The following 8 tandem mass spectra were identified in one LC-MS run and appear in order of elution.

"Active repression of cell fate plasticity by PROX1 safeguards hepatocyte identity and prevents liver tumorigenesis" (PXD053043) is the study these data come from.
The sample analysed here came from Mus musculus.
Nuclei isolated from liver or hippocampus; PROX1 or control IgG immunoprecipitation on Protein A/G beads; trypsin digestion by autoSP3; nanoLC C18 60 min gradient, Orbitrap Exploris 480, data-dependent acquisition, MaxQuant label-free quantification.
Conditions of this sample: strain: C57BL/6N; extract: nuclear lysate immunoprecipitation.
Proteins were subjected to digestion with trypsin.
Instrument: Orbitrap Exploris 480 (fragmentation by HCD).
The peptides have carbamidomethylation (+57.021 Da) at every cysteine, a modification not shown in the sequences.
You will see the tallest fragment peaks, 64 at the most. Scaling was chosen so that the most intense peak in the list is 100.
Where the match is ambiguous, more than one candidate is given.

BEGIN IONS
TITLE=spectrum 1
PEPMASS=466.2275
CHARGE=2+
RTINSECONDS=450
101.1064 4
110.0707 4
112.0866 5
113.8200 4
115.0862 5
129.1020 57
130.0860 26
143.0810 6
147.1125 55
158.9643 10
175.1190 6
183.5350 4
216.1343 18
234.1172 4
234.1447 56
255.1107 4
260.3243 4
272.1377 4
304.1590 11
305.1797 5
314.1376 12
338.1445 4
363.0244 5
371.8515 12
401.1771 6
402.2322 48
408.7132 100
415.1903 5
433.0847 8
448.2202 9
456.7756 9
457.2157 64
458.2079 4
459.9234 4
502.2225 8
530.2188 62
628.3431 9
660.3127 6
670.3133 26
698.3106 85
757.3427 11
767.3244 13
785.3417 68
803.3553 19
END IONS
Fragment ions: y1 = 147.1125, y2 = 234.1447, y3 = 305.1797, y4 = 402.2322, y6 = 660.3127, y7(2+) = 408.7132, b2 = 272.1377, b3 = 401.1771, b4 = 530.2188, b5(2+) = 314.1376, b6 = 698.3106, b7 = 785.3417, y1-H2O = 129.1020, y1-NH3 = 130.0860, y2-H2O = 216.1343, b2-NH3 = 255.1107, b7-H2O = 767.3244, a4 = 502.2225, a6 = 670.3133, a7 = 757.3427, parent-H2O(2+) = 457.2157, internal REE = 415.1903, imm K = 101.1064, imm R-NH3 = 112.0866
Leading candidate: DREEPASK
Chance of being right: 99%
Could also be: none close

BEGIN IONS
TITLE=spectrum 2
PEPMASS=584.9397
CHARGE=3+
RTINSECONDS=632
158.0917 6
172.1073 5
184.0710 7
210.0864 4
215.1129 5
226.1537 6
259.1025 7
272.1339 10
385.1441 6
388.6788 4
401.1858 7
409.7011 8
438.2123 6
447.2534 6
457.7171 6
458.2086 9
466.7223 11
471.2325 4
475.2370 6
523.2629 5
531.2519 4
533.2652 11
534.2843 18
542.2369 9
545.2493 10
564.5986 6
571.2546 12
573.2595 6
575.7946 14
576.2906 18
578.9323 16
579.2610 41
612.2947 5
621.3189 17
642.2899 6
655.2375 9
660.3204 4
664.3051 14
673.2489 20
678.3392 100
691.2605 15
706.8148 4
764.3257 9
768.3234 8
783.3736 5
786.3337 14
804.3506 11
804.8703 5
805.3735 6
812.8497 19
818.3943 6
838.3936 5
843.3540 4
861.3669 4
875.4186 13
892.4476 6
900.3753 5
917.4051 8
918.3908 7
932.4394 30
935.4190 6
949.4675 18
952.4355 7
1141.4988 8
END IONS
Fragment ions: y5 = 533.2652, y6 = 664.3051, y7(2+) = 401.1858, y8(2+) = 458.2086, y10 = 1141.4988, y10(2+) = 571.2546, y12(2+) = 642.2899, y13(2+) = 706.8148, y14(2+) = 764.3257, y15(2+) = 812.8497, y15(3+) = 542.2369, b2 = 226.1537, b6 = 612.2947, b8 = 838.3936, b9 = 952.4355, b10(2+) = 545.2493, y1-NH3 = 158.0917, parent-H2O(3+) = 578.9323, parent-NH3(3+) = 579.2610
Leading candidate: KPDEAAPENHMEGTAR
Chance of being right: 99%
Could also be: none close

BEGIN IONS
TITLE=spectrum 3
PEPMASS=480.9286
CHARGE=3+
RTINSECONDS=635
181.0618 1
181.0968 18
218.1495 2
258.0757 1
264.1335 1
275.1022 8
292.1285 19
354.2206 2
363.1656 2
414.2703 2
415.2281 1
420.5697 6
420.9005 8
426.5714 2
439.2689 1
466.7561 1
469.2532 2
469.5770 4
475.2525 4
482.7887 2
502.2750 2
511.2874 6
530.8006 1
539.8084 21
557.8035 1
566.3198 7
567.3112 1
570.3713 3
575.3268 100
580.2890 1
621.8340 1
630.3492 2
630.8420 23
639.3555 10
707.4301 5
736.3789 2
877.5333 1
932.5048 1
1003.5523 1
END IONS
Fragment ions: y2 = 218.1495, y4 = 414.2703, y5 = 570.3713, y6 = 707.4301, y6(2+) = 354.2206, y8 = 877.5333, y8(2+) = 439.2689, y9(2+) = 482.7887, y11(2+) = 539.8084, y12(2+) = 575.3268, y13(2+) = 639.3555, y13(3+) = 426.5714, b2 = 292.1285, b3 = 363.1656, y11-H2O(2+) = 530.8006, y12-H2O(2+) = 566.3198, y13-H2O(2+) = 630.3492, y13-NH3(2+) = 630.8420, b2-NH3 = 275.1022, a2 = 264.1335, parent-NH3(3+) = 475.2525
Leading candidate: YQAGGSGIHRPVAK
Chance of being right: 99%
Could also be: none close

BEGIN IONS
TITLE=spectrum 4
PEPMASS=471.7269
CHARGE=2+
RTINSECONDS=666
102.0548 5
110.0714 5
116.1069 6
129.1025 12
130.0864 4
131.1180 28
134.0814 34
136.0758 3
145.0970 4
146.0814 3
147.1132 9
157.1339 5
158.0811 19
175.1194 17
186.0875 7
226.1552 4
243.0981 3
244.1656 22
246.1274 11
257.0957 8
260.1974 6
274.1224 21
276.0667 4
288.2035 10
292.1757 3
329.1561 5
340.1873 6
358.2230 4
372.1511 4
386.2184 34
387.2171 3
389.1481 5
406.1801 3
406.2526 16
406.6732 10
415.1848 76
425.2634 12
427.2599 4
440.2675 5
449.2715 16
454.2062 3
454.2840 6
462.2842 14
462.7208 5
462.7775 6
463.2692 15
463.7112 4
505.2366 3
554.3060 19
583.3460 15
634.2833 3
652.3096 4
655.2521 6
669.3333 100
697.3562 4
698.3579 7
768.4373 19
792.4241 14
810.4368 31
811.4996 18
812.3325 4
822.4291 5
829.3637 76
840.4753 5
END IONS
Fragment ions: y1 = 175.1194, y2 = 288.2035, y3 = 425.2634, y4 = 554.3060, y5 = 669.3333, y6 = 829.3637, y6(2+) = 415.1848, b2 = 274.1224, b3 = 389.1481, b5 = 655.2521, y5-NH3 = 652.3096, y6-NH3 = 812.3325, y6-H2O(2+) = 406.1801, y6-NH3(2+) = 406.6732, a2 = 246.1274, parent-H2O(2+) = 462.7208, internal CD = 276.0667, imm E = 102.0548, imm H = 110.0714
Leading candidate: LCDEHLR
Chance of being right: 99%
Could also be: none close

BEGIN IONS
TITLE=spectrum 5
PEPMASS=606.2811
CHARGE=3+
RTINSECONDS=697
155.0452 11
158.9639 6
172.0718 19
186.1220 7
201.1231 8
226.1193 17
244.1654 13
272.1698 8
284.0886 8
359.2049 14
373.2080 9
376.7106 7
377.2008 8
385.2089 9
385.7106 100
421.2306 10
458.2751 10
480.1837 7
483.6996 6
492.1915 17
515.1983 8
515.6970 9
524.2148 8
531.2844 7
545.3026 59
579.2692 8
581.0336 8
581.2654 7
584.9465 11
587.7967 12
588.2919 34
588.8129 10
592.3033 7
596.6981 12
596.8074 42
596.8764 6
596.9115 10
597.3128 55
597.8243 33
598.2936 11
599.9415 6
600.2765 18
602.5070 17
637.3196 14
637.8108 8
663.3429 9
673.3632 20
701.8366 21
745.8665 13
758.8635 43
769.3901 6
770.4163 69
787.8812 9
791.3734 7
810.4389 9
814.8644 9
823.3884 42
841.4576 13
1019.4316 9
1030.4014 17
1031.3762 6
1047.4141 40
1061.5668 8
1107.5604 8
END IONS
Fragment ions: y2 = 272.1698, y3 = 359.2049, y4 = 458.2751, y5 = 545.3026, y6 = 673.3632, y7 = 770.4163, y7(2+) = 385.7106, y8 = 841.4576, y8(2+) = 421.2306, y11(2+) = 637.3196, y12(2+) = 701.8366, y13(2+) = 758.8635, y14(2+) = 823.3884, b2 = 172.0718, b9 = 1047.4141, b9(2+) = 524.2148, y7-H2O(2+) = 376.7106, y7-NH3(2+) = 377.2008, y14-NH3(2+) = 814.8644, b2-NH3 = 155.0452, b3-NH3 = 284.0886, b8-NH3(2+) = 480.1837, b9-NH3 = 1030.4014, b9-H2O(2+) = 515.1983, b9-NH3(2+) = 515.6970, parent-CH4SO(3+) = 584.9465, parent-H2O(3+) = 600.2765, internal PQ = 226.1193
Leading candidate: GNENEREM[+15.9949]APQSVSPR
Chance of being right: 99%
Could also be: none close

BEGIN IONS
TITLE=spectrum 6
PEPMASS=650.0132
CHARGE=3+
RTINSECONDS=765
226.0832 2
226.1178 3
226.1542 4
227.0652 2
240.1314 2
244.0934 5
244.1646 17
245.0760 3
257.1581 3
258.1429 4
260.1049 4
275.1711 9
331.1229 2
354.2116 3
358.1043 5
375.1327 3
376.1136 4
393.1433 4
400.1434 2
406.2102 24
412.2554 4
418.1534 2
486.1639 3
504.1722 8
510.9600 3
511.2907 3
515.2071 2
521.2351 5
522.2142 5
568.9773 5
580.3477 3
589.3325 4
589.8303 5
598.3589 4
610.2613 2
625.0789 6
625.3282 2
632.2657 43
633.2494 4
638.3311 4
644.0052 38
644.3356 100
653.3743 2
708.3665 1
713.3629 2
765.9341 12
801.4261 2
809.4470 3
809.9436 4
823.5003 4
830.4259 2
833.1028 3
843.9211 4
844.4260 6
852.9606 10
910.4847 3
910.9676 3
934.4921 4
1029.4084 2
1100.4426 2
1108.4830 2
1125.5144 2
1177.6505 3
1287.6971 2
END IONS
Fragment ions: y2 = 244.1646, y6 = 598.3589, y8 = 823.5003, y8(2+) = 412.2554, y11 = 1177.6505, y11(2+) = 589.3325, y12(2+) = 653.3743, y14(2+) = 765.9341, y15(2+) = 809.4470, y16(2+) = 852.9606, y16(3+) = 568.9773, y17(2+) = 910.4847, b2 = 244.0934, b3 = 331.1229, b4 = 418.1534, b5 = 515.2071, b10 = 1125.5144, y2-H2O = 226.1542, y6-H2O = 580.3477, b2-H2O = 226.0832, b2-NH3 = 227.0652, b4-H2O = 400.1434, b10-NH3 = 1108.4830, b16-H2O(2+) = 843.9211, b16-NH3(2+) = 844.4260, parent-H2O(3+) = 644.0052, parent-NH3(3+) = 644.3356, internal PQ = 226.1178, internal TGV-H2O = 240.1314, internal QK = 257.1581, internal TGV = 258.1429, internal PQK = 354.2116, internal PQKPQE = 708.3665, y11(2+) M+1 = 589.8303, y15(2+) M+1 = 809.9436
Leading candidate: QDSSPQKPQEPKPTGVPK
Chance of being right: 99%
Could also be: none close

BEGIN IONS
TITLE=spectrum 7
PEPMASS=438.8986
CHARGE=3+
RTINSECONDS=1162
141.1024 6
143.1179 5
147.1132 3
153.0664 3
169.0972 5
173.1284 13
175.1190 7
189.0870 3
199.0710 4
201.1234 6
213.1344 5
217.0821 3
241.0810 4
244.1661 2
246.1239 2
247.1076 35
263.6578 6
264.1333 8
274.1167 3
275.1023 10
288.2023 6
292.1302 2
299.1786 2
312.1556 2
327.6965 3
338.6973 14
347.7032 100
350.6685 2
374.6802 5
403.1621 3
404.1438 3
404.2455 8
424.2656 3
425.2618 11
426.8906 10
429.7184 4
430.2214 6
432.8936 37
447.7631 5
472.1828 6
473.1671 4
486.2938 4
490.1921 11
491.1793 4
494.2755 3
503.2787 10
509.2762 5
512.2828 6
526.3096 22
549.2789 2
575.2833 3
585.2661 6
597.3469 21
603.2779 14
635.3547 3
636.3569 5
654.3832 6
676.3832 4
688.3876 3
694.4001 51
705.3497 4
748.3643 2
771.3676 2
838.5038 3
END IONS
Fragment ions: y1 = 175.1190, y2 = 288.2023, y3 = 425.2618, y3(2+) = 213.1344, y4 = 526.3096, y4(2+) = 263.6578, y5 = 597.3469, y5(2+) = 299.1786, y6 = 694.4001, y6(2+) = 347.7032, y7(2+) = 404.2455, y8(2+) = 447.7631, y9(2+) = 512.2828, b2 = 292.1302, y6-H2O = 676.3832, y6-H2O(2+) = 338.6973, y9-H2O(2+) = 503.2787, b2-H2O = 274.1167, b2-NH3 = 275.1023, b3-H2O = 403.1621, b3-NH3 = 404.1438, b4-H2O = 490.1921, b4-NH3 = 491.1793, b5-H2O = 603.2779, b7-H2O = 771.3676, a2 = 264.1333, parent-H2O(3+) = 432.8936, internal PA-CO = 141.1024, internal PA = 169.0972, internal SL-CO = 173.1284, internal ES-CO = 189.0870, internal ES-H2O = 199.0710, internal SL = 201.1234, internal ES = 217.0821
Leading candidate: QYESLPATHIR
Chance of being right: 99%
Could also be: none close

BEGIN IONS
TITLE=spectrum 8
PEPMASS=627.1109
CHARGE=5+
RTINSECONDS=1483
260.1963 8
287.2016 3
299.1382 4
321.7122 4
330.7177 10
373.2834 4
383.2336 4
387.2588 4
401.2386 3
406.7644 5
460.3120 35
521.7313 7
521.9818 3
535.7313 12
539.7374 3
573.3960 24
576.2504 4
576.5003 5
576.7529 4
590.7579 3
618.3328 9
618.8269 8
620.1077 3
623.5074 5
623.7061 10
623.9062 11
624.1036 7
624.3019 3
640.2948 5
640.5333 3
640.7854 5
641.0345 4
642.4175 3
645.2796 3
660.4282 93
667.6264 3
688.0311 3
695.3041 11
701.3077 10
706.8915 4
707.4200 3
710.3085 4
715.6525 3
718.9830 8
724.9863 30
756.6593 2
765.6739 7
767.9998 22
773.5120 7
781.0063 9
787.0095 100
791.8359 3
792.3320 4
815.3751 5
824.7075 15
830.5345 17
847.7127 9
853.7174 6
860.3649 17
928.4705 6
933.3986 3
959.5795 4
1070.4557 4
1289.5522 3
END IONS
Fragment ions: y2 = 260.1963, y3 = 373.2834, y4 = 460.3120, y5 = 573.3960, y5(2+) = 287.2016, y6 = 660.4282, y6(2+) = 330.7177, y7 = 773.5120, y7(2+) = 387.2588, y8 = 830.5345, y9 = 959.5795, y20(3+) = 688.0311, b8 = 933.3986, b9 = 1070.4557, b9(2+) = 535.7313, b14(2+) = 791.8359, b15(2+) = 860.3649, b18(3+) = 667.6264, b19(3+) = 701.3077, b20(3+) = 724.9863, b21(3+) = 767.9998, b22(3+) = 787.0095, b23(3+) = 824.7075, b24(3+) = 853.7174, y6-H2O = 642.4175, y6-H2O(2+) = 321.7122, y8-H2O(2+) = 406.7644, parent-H2O(5+) = 623.5074, parent-NH3(5+) = 623.7061, internal LSLS = 401.2386, parent-NH3(5+) M+1 = 623.9062, parent-NH3(5+) M+2 = 624.1036, parent-NH3(5+) M+3 = 624.3019, b14(2+) M+1 = 792.3320
Leading candidate: M[+15.9949]SSHHLSHHPCSPAHPPSTAEGLSLSLIK
Chance of being right: 95%
Could also be: none close